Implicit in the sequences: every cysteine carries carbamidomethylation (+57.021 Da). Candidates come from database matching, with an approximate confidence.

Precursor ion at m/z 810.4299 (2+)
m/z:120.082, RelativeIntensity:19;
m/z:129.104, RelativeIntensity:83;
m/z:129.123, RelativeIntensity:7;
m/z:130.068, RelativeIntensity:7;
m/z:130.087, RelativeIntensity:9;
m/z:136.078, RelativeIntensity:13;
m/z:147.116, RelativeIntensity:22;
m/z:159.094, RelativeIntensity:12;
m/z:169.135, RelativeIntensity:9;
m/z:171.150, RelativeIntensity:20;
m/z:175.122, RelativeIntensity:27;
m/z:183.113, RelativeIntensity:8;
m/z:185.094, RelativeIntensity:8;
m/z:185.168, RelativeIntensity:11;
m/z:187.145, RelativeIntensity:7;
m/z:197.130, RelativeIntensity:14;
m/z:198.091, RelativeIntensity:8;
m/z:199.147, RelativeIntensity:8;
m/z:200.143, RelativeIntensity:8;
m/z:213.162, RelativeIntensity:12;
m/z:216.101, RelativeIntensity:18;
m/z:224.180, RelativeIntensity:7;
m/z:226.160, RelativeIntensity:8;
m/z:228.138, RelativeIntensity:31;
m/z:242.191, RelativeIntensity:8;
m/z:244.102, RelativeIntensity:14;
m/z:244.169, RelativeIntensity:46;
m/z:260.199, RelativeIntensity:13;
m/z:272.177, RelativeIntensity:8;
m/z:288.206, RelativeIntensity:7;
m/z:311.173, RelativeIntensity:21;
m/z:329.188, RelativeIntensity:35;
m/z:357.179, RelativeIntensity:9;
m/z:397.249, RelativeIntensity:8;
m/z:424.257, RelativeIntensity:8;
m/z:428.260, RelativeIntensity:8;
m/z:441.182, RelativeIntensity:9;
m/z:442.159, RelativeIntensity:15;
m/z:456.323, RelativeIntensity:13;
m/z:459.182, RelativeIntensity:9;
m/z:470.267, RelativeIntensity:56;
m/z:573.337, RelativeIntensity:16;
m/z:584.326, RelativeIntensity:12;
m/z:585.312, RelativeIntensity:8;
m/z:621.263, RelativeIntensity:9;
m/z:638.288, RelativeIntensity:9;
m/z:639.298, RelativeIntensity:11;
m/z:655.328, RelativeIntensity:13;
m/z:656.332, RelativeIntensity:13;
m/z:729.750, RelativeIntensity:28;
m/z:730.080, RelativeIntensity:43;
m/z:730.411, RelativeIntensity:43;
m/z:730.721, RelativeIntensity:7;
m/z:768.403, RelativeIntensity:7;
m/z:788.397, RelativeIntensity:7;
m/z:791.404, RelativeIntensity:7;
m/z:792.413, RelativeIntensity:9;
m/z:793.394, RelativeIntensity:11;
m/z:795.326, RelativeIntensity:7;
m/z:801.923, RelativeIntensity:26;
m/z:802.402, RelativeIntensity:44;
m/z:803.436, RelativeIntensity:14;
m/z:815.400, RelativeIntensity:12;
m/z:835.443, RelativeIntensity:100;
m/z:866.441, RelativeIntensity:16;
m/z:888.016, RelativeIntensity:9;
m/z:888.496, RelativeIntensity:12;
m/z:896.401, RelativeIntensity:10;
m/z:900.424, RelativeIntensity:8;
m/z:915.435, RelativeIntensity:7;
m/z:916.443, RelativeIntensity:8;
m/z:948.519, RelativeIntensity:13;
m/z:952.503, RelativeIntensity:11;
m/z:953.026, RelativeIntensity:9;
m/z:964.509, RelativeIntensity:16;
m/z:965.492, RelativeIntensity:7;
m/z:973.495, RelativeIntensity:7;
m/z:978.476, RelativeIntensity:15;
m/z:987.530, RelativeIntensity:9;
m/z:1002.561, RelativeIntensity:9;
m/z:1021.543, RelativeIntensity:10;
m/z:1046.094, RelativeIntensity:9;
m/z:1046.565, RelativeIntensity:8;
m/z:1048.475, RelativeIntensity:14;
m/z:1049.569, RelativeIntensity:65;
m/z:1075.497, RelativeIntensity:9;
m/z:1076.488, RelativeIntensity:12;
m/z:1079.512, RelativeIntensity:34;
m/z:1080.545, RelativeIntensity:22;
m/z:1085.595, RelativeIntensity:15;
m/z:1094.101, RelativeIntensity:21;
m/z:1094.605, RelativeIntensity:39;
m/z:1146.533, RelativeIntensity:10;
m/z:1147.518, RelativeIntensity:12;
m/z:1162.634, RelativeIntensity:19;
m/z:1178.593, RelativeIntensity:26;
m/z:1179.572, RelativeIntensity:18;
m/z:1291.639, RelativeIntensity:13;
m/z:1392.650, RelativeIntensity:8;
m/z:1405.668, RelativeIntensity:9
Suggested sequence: INTLVTYDMVPEPK
ID confidence: near certain
Modifications: none | Formula: C73H118N16O23S | Calculated mass: 1618.8276 Da | Precursor mass error: +10.9 ppm | Explained intensity: 27% | Bond coverage: 9 of 13 | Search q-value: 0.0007 | From protein: Cytochrome c oxidase subunit 5A, mitochondrial (COX5A, P20674) | Species: Homo sapiens | Observed mass: 1618.845 Da | Order not shown by the fragments: I1-N2, D8-V10, P11-E12
Explained peaks: y1-H2O+ (129.104) | y1-NH3+ (130.087) | imm(Y) (136.078) | y1+ (147.116) | a2+ (200.143) | b2+ (228.138) | y2+ (244.169) | b3-H2O+ (311.173) | b3+ (329.188) | b4-H2O+ (424.257) | y4+ (470.267) | precursor-NH3++ (801.923) | y7+ (815.400) | y8+ (978.476) | y9+ (1079.512) | y10+ (1178.593)

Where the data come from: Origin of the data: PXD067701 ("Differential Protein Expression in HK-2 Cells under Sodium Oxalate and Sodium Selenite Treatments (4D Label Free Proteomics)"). Taxon: Homo sapiens. Protein digestion was performed with trypsin. MS2 spectra: HCD, acquired on Q Exactive.